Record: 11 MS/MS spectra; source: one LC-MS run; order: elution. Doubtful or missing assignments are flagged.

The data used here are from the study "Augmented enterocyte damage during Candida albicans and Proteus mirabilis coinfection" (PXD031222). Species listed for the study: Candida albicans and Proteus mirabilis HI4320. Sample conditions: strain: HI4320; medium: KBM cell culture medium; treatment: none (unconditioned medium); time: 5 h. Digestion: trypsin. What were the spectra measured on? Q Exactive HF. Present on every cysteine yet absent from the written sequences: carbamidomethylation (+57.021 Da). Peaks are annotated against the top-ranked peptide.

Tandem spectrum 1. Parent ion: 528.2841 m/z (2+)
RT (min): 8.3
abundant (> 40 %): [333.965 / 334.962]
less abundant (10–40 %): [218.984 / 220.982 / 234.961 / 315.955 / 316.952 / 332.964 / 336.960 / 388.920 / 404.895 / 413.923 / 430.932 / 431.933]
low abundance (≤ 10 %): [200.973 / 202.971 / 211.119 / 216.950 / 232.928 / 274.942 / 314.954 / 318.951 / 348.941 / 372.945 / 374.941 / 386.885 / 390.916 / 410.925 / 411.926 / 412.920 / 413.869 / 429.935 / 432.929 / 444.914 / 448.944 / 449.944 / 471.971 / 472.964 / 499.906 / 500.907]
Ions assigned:
211.119	b2-NH3
Top candidate: ARPVADNQGK - low
Precursor neutral mass: 1054.554 Da

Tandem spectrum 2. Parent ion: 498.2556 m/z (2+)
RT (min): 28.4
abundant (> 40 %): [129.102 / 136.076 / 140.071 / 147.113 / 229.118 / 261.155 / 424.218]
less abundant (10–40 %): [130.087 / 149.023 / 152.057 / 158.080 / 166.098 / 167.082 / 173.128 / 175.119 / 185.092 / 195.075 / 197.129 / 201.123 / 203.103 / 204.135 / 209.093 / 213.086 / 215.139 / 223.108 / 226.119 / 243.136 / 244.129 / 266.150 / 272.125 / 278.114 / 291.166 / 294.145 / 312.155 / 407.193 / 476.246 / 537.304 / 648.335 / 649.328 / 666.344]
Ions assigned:
147.113	y1
261.155	y2
424.218	y3
537.304	y4
666.344	y5
129.102	y1-H2O
130.087	y1-NH3
244.129	y2-NH3
407.193	y3-NH3
648.335	y5-H2O
213.086	b2-H2O
312.155	b3-H2O
203.103	a2
173.128	internal TV-CO
201.123	internal TV
229.118	internal VE
278.114	internal YN
136.076	imm Y
Top candidate: ETVEIYNK - very high
Explained intensity: 60%
Bonds covered: 5 of 7
Precursor neutral mass: 994.497 Da
Residues whose order the peaks leave open: E1-V3

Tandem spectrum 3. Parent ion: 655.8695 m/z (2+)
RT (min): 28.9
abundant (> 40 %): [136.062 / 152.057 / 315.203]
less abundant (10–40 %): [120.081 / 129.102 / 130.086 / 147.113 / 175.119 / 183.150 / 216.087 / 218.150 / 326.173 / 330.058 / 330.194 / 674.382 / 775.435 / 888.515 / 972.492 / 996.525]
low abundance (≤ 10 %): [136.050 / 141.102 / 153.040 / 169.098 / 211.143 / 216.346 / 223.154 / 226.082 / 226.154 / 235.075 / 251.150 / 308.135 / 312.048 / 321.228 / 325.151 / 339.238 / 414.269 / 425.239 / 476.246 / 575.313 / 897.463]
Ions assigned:
147.113	y1
218.150	y2
315.203	y3
414.269	y4
972.492	y9
226.154	b2
339.238	b3
897.463	b8
996.525	b9
129.102	y1-H2O
130.086	y1-NH3
321.228	b3-H2O
425.239	internal PIDV
Top candidate: KPIDVSEQVPAK - very high
Explained intensity: 33%
Bonds covered: 6 of 11
Precursor neutral mass: 1309.724 Da
Residues whose order the peaks leave open: K1-P2, D4-Q8

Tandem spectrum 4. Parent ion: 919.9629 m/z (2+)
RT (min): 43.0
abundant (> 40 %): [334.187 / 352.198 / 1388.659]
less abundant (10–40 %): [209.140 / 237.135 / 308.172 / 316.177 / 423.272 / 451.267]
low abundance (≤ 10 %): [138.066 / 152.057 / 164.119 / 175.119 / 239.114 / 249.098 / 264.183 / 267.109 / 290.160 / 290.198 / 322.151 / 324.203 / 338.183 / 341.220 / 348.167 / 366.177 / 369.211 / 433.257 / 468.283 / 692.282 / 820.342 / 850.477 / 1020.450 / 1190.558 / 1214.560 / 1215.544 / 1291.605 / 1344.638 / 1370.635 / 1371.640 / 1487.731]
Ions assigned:
175.119	y1
692.282	y5
820.342	y6
1020.450	y8
1190.558	y10
1291.605	y11
1388.659	y12
1487.731	y13
352.198	b3
451.267	b4
1371.640	y12-NH3
334.187	b3-H2O
433.257	b4-H2O
324.203	a3
423.272	a4
209.140	internal HV-CO
237.135	internal HV
239.114	internal TH
338.183	internal THV
369.211	internal PTGL
468.283	internal PTGLV
Top candidate: ITHVPTGLVTQCQNDR - very high
Explained intensity: 78%
Bonds covered: 8 of 15
Precursor neutral mass: 1837.911 Da
Residues whose order the peaks leave open: I1-H3, G7-L8, V9-T10, C12-D15

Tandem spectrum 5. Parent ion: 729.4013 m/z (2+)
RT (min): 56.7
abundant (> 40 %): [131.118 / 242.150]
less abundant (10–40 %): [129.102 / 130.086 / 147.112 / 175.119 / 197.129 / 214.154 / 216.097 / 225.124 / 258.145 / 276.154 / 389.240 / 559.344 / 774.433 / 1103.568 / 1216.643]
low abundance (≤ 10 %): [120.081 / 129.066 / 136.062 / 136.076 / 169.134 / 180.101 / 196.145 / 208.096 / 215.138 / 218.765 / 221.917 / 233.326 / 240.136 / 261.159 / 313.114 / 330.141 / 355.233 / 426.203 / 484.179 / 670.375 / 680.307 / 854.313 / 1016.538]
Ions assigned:
147.112	y1
276.154	y2
389.240	y3
559.344	y5
774.433	y7
1016.538	y9
1103.568	y10
1216.643	y11
242.150	b2
355.233	b3
129.102	y1-H2O
130.086	y1-NH3
258.145	y2-H2O
670.375	y6-NH3
225.124	b2-NH3
214.154	a2
216.097	internal QS
330.141	internal SNQ
Top candidate: LQLSNQSQGILEK - very high
Explained intensity: 64%
Bonds covered: 8 of 12
Precursor neutral mass: 1456.788 Da
Residues whose order the peaks leave open: L1-Q2, N5-Q6, S7-Q8, G9-I10

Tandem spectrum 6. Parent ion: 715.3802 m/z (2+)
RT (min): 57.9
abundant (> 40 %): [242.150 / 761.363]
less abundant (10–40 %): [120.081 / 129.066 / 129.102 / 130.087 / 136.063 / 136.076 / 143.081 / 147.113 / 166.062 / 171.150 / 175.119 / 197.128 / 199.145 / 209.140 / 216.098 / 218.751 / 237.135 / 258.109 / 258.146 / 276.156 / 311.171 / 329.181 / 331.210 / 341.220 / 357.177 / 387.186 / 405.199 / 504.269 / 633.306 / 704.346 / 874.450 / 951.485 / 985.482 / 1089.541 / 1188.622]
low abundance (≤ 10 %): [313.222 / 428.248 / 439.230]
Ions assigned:
147.113	y1
276.156	y2
405.199	y3
504.269	y4
633.306	y5
704.346	y6
761.363	y7
874.450	y8
1089.541	y10
1188.622	y11
143.081	b2
242.150	b3
341.220	b4
428.248	b5
129.102	y1-H2O
130.087	y1-NH3
258.146	y2-H2O
387.186	y3-H2O
985.482	y9-NH3
313.222	a4
129.066	internal GA
171.150	internal VV-CO
199.145	internal VV
216.098	internal SQ
258.109	internal GAE
311.171	internal SQL-H2O
329.181	internal SQL
357.177	internal GAEV
Top candidate: AAVVSQLGAEVEEK - very high
Explained intensity: 72%
Bonds covered: 12 of 13
Precursor neutral mass: 1428.746 Da
Residues whose order the peaks leave open: none

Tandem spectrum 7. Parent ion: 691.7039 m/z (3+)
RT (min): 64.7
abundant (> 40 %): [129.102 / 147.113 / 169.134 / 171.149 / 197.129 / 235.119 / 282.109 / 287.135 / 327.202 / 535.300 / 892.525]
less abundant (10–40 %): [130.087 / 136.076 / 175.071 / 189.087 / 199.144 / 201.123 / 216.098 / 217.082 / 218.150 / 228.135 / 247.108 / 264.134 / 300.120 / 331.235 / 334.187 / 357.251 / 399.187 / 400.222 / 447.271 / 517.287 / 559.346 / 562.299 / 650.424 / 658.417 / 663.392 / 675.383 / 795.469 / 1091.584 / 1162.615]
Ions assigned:
147.113	y1
535.300	y5
663.392	y6
1091.584	y10
1162.615	y11
300.120	b3
399.187	b4
129.102	y1-H2O
130.087	y1-NH3
282.109	b3-H2O
175.071	a2
287.135	internal SQA
400.222	internal ISQA
Top candidate: DSPVISQALAGEEIKPGPHK - high
Explained intensity: 35%
Bonds covered: 7 of 19
Precursor neutral mass: 2072.090 Da
Residues whose order the peaks leave open: D1-P3, I5-L9, G11-I14, P16-H19
Likely co-fragmented peptide: VVQYPHVIDIAK (2+), giving b2 199.144, y2 218.150, b3 327.202, y3 331.235, y5 559.346, y6 658.417, y7 795.469, y8 892.525

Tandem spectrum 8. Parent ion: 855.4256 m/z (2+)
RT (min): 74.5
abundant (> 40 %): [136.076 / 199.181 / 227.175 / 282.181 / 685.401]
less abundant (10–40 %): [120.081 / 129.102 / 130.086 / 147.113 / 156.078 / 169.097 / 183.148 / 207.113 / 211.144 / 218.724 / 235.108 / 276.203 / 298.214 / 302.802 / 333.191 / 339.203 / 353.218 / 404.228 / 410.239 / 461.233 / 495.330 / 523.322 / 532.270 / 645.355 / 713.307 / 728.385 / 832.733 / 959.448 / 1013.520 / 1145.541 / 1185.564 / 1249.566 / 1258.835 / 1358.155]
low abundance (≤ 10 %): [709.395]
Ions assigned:
147.113	y1
461.233	y5
532.270	y6
645.355	y7
1249.566	y13
227.175	b2
298.214	b3
129.102	y1-H2O
130.086	y1-NH3
1013.520	y11-CH4SO
1185.564	y13-CH4SO
199.181	a2
136.076	imm Y
Top candidate: IIAYGDADVM(+15.99)LAGGAEK - high
Explained intensity: 46%
Bonds covered: 7 of 16
Precursor neutral mass: 1708.837 Da
Residues whose order the peaks leave open: G5-M10, G13-E16

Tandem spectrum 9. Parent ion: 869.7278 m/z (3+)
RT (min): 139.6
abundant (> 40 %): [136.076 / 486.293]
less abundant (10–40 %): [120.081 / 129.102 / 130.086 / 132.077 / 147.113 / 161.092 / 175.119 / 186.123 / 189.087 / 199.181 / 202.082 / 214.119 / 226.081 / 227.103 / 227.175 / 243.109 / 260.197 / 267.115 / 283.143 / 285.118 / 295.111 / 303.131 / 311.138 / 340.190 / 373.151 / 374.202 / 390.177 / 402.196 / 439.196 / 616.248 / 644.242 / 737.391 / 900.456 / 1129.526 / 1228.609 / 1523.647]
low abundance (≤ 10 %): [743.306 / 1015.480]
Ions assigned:
147.113	y1
260.197	y2
486.293	y4
737.391	y7
900.456	y8
1015.480	y9
1129.526	y10
1228.609	y11
189.087	b2
303.131	b3
402.196	b4
129.102	y1-H2O
130.086	y1-NH3
285.118	b3-H2O
161.092	a2
374.202	a4
186.123	internal NV-CO
202.082	internal SN
214.119	internal NV
227.103	internal PE
243.109	internal NQ
267.115	internal YM-CO
283.143	internal FY-CO
295.111	internal YM
311.138	internal FY
340.190	internal PEL
390.177	internal NQF
439.196	internal QFY
120.081	imm F
136.076	imm Y
Top candidate: TSNVNQFYMMYVNDYGGHPELK - very high
Explained intensity: 84%
Bonds covered: 11 of 21
Precursor neutral mass: 2606.162 Da
Residues whose order the peaks leave open: T1-S2, N5-Y11, G16-H18, P19-E20

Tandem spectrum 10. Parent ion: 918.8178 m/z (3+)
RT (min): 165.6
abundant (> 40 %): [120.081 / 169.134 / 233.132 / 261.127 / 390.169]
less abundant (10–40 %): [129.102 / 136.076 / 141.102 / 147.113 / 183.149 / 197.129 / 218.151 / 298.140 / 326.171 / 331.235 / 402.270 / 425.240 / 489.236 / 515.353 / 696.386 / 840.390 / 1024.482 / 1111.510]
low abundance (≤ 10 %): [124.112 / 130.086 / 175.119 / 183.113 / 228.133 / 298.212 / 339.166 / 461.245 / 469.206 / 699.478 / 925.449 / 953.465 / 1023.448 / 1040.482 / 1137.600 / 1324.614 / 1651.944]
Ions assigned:
147.113	y1
218.151	y2
331.235	y3
402.270	y4
515.353	y5
699.478	y7
1651.944	y15
261.127	b2
390.169	b3
489.236	b4
129.102	y1-H2O
130.086	y1-NH3
197.129	b2-CH4SO
326.171	b3-CH4SO
425.240	b4-CH4SO
233.132	a2
461.245	a4
228.133	internal VQ
298.212	internal LLA
120.081	imm F
Top candidate: M(+15.99)IEVQGTAEGAPFSHEELLALLALAK - high
Explained intensity: 68%
Bonds covered: 10 of 25
Precursor neutral mass: 2753.432 Da
Residues whose order the peaks leave open: M1-I2, Q5-A11, P12-L19, A20-L21

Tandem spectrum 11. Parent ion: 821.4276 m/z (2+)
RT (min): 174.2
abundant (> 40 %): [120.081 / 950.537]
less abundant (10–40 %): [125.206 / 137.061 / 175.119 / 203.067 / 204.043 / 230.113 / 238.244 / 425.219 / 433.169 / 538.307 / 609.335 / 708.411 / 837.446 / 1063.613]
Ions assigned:
175.119	y1
425.219	y3
538.307	y4
609.335	y5
708.411	y6
837.446	y7
950.537	y8
1063.613	y9
203.067	b2
433.169	b4-H2O
230.113	internal TQ
120.081	imm F
Top candidate: SDFTQLIEVALSYR - very high
Explained intensity: 88%
Bonds covered: 9 of 13
Precursor neutral mass: 1640.841 Da
Residues whose order the peaks leave open: S1-D2, F3-Q5, S12-Y13